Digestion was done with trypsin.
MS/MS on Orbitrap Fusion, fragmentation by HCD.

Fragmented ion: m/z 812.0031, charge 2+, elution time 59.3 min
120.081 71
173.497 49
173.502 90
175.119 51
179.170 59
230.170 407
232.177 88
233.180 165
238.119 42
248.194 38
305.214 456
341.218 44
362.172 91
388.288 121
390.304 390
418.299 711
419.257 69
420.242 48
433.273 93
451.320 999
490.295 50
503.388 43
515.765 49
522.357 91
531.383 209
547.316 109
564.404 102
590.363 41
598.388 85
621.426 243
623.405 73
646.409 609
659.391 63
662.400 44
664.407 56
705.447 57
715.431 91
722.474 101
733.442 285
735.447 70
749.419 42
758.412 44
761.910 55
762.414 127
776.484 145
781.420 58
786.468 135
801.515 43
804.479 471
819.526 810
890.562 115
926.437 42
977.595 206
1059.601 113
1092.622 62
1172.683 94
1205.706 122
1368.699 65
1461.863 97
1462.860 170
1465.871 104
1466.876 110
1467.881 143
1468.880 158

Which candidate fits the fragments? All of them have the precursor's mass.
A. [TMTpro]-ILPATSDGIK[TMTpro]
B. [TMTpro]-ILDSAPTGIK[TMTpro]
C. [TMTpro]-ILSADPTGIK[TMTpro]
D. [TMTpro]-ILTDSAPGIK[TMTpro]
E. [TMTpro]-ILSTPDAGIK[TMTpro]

Final answer: B, [TMTpro]-ILDSAPTGIK[TMTpro]. Matched fragment ions of the b and y series: 9 for A, 16 for B, 12 for C, 9 for D and 9 for E.

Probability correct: 99%
Ion assignments: 305.214 cleaved tag; 390.304 a1; 418.299 b1; 451.320 y1; 503.388 a2; 531.383 b2; 564.404 y2; 621.426 y3; 646.409 b3; 705.447 y4-NH3; 715.431 b4-H2O; 722.474 y4; 733.442 b4; 776.484 a5; 786.468 b5-H2O; 801.515 y5-H2O; 804.479 b5; 819.526 y5; 890.562 y6; 977.595 y7; 1059.601 b8; 1092.622 y8; 1172.683 b9; 1205.706 y9